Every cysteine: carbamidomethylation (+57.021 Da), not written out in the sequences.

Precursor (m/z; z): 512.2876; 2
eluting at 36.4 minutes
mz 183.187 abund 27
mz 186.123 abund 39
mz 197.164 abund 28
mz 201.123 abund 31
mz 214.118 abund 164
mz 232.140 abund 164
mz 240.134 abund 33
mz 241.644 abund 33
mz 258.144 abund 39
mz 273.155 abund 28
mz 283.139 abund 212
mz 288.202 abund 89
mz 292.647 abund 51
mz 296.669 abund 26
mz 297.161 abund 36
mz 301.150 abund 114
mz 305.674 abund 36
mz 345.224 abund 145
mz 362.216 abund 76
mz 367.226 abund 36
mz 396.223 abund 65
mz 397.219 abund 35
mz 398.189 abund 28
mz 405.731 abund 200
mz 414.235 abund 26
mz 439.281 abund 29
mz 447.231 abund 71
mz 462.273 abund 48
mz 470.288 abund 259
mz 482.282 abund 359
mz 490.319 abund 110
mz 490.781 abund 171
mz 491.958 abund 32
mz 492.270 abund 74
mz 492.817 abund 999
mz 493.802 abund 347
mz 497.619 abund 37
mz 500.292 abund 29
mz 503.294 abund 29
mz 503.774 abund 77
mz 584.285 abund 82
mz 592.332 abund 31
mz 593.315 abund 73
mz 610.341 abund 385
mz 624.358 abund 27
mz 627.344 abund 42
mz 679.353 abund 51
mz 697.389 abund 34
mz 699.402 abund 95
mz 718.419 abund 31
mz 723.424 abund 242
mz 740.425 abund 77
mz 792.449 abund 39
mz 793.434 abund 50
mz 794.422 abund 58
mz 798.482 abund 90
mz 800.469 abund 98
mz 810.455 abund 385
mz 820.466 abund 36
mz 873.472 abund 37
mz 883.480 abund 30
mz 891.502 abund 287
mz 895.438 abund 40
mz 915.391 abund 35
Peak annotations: {"y2": 232.140, "y3": 345.224, "y4": 482.282, "y4^2": 241.644, "y5": 610.341, "y5^2": 305.674, "y6": 723.424, "y6^2": 362.216, "y7": 810.455, "y7^2": 405.731, "y8^2": 462.273, "b2": 214.118, "b3": 301.150, "b4": 414.235, "b6": 679.353, "y5-NH3": 593.315, "y5-NH3^2": 297.161, "y7-NH3": 793.434, "y7-NH3^2": 397.219, "b3-H2O": 283.139, "b4-H2O": 396.223, "a2": 186.123, "a3": 273.155, "p-NH3^2": 503.774, "internal-LS": 201.123}
Potential peptides: {"(+43.01)-GLSLQHIGR": "99%"}
Modifications: carbamylation on the N-terminus
Theoretical neutral mass: 1022.5621 Da
Precursor error: -1.4 ppm
Explained intensity: 45%
Protein: ERI1 exoribonuclease 3 (ERI3, O43414)
Position in protein: 297-305
Precursor neutral mass: 1022.561 Da

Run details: Species: Homo sapiens. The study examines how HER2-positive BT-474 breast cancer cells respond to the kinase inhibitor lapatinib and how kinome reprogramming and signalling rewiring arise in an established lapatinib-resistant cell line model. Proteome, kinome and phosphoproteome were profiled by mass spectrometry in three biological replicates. Sample details: strain: BT-474; material: cultured breast cancer cells; extract: full proteome, hydrophilic strong anion exchange fractionation; fraction: 1. Enzyme used for proteolysis: trypsin. Fragmented using HCD.